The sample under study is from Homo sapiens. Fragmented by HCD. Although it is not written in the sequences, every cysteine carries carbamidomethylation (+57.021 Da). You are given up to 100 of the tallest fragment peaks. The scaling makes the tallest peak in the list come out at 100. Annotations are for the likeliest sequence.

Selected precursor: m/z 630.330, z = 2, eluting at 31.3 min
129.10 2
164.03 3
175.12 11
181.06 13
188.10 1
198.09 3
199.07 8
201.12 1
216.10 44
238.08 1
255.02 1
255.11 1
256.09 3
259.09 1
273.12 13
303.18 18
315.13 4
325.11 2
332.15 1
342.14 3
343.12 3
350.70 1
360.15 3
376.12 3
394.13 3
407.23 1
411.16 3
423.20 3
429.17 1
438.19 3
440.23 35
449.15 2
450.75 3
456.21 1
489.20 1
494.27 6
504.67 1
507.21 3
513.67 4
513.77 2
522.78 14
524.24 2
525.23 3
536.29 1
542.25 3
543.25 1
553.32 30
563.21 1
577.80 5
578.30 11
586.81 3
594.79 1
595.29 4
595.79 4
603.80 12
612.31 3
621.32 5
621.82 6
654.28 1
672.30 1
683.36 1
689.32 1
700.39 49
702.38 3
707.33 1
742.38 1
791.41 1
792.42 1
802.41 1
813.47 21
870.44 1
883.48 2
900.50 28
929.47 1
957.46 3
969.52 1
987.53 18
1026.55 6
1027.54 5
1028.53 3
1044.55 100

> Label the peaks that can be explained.
175.12 → y1
303.18 → y2
440.23 → y3
553.32 → y4
700.39 → y5
350.70 → y5^2
813.47 → y6
900.50 → y7
450.75 → y7^2
987.53 → y8
494.27 → y8^2
1044.55 → y9
522.78 → y9^2
586.81 → y10^2
216.10 → b2
273.12 → b3
360.15 → b4
707.33 → b7
423.20 → y3-NH3
536.29 → y4-NH3
683.36 → y5-NH3
883.48 → y7-NH3
969.52 → y8-H2O
1026.55 → y9-H2O
513.77 → y9-H2O^2
577.80 → y10-H2O^2
578.30 → y10-NH3^2
198.09 → b2-H2O
199.07 → b2-NH3
255.11 → b3-H2O
256.09 → b3-NH3
342.14 → b4-H2O
343.12 → b4-NH3
429.17 → b5-H2O
542.25 → b6-H2O
689.32 → b7-H2O
802.41 → b8-H2O
188.10 → a2
332.15 → a4
621.32 → p-H2O^2
621.82 → p-NH3^2
201.12 → internal SL

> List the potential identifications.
{"SQGSSLFLHQR": "probable"}

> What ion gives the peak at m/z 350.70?
The ion y5^2 accounts for m/z 350.70: the last 5 residues (FLHQR), charge 2+.

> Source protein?
Zinc finger protein 324B (ZNF324B, Q6AW86), residues 407 to 417.

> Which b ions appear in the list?
b2, b3, b4 and b7.